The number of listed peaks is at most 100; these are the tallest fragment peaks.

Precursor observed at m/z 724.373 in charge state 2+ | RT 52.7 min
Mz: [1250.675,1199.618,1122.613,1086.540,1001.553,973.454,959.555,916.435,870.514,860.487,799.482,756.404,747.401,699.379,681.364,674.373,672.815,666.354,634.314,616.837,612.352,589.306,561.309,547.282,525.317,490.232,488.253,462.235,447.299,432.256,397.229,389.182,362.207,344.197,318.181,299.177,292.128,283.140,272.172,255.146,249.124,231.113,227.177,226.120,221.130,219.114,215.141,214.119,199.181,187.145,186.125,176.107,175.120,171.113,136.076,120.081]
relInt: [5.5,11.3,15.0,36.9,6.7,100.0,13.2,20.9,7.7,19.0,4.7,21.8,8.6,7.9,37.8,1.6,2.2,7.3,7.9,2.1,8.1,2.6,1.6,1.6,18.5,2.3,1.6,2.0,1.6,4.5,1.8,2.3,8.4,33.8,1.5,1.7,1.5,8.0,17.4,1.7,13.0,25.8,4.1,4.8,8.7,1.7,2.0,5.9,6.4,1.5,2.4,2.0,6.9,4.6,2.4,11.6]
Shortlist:
  FTLLGC[Carbamidomethyl]GSSPGVPR 99%
Modifications: carbamidomethylation on C6
Molecular formula: C63H102N18O19S
Theoretical neutral mass: 1446.7289 Da
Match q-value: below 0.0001
From protein: Metallo-beta-lactamase domain-containing protein (BruAb1_1003, Q57DD1)
Position in protein: 10-23
Species: Brucella abortus
Observed mass: 1446.731 Da
Stretches of unproven order: F1-T2, P10-V12
Fragment ions: [(120.081, "imm. F"), (171.113, "int LG"), (175.120, "y1"), (187.145, "int TL-CO"), (199.181, "int LL-CO"), (215.141, "int TL"), (221.130, "a2"), (227.177, "int LL"), (231.113, "b2-H2O"), (249.124, "b2"), (255.146, "y2-NH3"), (272.172, "y2"), (344.197, "b3-H2O"), (362.207, "b3"), (525.317, "y5"), (612.352, "y6"), (681.364, "y7-H2O"), (699.379, "y7"), (756.404, "y8"), (916.435, "y9"), (973.454, "y10"), (1086.540, "y11"), (1199.618, "y12")]

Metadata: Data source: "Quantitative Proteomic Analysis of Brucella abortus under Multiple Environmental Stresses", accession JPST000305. The material is from Brucella abortus. Conditions of this sample: strain: 104-M; material: cells. Protease: trypsin. Spectra from Q Exactive.